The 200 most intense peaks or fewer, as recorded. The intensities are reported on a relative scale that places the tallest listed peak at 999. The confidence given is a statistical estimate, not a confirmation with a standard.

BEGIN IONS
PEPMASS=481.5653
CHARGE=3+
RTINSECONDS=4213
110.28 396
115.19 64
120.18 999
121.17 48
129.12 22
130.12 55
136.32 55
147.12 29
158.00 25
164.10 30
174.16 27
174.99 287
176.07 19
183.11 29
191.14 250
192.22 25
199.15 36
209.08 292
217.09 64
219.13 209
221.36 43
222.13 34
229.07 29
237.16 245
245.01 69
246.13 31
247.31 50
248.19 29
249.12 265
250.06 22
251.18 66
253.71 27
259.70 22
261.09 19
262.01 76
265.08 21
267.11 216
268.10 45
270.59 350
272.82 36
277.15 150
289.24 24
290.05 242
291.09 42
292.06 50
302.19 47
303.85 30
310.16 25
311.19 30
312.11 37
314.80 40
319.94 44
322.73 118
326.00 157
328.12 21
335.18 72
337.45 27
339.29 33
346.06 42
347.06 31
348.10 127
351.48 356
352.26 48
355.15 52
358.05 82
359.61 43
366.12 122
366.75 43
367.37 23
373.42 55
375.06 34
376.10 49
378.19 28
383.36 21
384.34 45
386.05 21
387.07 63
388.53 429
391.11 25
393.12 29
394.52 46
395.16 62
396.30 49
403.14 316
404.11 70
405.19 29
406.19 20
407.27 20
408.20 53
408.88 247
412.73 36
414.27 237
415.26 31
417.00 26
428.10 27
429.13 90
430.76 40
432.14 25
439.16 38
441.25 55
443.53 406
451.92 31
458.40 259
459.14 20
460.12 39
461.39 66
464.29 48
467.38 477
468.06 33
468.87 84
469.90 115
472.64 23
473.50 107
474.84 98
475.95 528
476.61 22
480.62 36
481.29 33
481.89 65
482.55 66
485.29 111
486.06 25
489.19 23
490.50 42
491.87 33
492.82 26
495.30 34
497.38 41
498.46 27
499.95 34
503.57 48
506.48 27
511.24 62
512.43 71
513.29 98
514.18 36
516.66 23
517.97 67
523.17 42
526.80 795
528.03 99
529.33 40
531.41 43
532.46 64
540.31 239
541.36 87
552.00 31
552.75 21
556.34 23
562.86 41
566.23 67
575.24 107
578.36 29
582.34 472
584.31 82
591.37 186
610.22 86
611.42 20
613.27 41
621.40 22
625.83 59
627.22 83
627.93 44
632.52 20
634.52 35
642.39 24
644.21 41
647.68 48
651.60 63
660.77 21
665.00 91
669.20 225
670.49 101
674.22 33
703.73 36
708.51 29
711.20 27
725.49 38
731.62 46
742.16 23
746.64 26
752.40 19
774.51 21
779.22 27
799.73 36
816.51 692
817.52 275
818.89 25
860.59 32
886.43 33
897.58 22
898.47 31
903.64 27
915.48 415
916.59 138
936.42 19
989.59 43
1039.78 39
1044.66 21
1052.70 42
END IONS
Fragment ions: y1 (174.99), y2 (290.05), y3 (403.14), y4 (540.31), y4^2+ (270.59), y5 (669.20), y6 (816.51), y6^2+ (408.88), y7 (915.48), y7^2+ (458.40), y8^2+ (526.80), y8^3+ (351.48), y9^2+ (591.37), y10^2+ (665.00), b2 (262.01), b3 (391.11), b5 (627.22), y10^3+ or b7-18^2+ (443.53), immonium H (110.28), immonium F (120.18), y3 iso1 (404.11), y4 iso1 (541.36), y6 iso1 (817.52), y7 iso1 (916.59)
Hits:
1. [Carbamyl]-AFEHVFEHLDR: 75%
2. other: 25%
Observed mass: 1441.674 Da

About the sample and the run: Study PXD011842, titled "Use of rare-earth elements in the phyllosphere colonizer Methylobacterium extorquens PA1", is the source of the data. Sample species: Methylorubrum extorquens PA1. Digestion enzyme: trypsin. The fragmentation method was HCD, and the measurements were made on Orbitrap Fusion. Fragment tolerance: 0.5 m/z.